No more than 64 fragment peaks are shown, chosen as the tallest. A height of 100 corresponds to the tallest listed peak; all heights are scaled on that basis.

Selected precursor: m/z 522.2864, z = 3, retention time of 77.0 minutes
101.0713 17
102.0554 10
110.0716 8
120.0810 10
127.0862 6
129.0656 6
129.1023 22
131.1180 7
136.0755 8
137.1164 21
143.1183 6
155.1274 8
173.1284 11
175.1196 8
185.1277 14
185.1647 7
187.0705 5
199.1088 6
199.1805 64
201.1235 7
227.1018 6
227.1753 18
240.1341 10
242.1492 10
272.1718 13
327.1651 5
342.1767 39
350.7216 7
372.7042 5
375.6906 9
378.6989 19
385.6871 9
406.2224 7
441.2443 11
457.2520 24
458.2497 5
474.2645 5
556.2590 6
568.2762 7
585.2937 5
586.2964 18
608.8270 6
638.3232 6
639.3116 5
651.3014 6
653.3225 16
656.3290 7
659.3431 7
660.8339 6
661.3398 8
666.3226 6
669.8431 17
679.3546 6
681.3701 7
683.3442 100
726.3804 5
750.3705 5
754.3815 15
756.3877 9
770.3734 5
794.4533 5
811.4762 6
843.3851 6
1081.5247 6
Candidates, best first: {"LIEKAQQAPEGQPR": "secure, 99%"}
Formula: C67H113N21O22
Error: +0.3 ppm
Matched intensity: 54%
Bond coverage: 9 of 13
Species: Homo sapiens
Ions assigned: 101.0713 [immonium Q], 102.0554 [immonium E], 175.1196 [y1], 187.0705 [int EG], 199.1088 [int PE-CO], 199.1805 [a2], 227.1018 [int PE], 227.1753 [b2], 272.1718 [y2], 342.1767 [y6(2+)], 457.2520 [y4], 568.2762 [y5-H2O], 586.2964 [y5], 660.8339 [y12-H2O(2+)], 661.3398 [y12-NH3(2+)], 666.3226 [y6-NH3], 669.8431 [y12(2+)], 683.3442 [y6], 726.3804 [y13(2+)], 754.3815 [y7], 794.4533 [b7-NH3], 811.4762 [b7], 1081.5247 [y10]

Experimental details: The material is from Homo sapiens. Sample details: material: breast tumour tissue (FFPE) spiked with super-SILAC mix. The proteins were cleaved with trypsin. For these spectra the fragmentation method was HCD.